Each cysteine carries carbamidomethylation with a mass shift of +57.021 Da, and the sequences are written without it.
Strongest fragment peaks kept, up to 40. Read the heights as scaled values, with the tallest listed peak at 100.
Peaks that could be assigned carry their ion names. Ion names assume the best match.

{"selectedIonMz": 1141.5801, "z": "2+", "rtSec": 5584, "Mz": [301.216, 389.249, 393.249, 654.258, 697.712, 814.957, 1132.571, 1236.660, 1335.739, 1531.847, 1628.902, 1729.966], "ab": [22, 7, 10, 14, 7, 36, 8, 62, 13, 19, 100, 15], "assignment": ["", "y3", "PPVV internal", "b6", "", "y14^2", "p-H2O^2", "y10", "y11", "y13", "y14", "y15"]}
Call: GSM[Oxidation]FNTPPVVPIYTLMETLR
How sure: 0.90
Mods: oxidation on M3; Molecular formula: C103H164N24O30S2; Monoisotopic mass: 2281.1487 Da; Error: -1.3 ppm; Cleavages seen: 6 of 19; Source protein: Phosphoserine aminotransferase (serC, D8DWG2); Position in protein: 227-246; Species: Segatella baroniae; Stretches of unproven order: G1-N5, P8-V9, P11-E17, T18-R20

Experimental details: This sample is of Segatella baroniae B14 origin. Recorded for this sample: strain: B14; material: cells; medium: M2-B. Protease used: trypsin. Fragmentation was carried out by HCD, with Q Exactive HF as the instrument.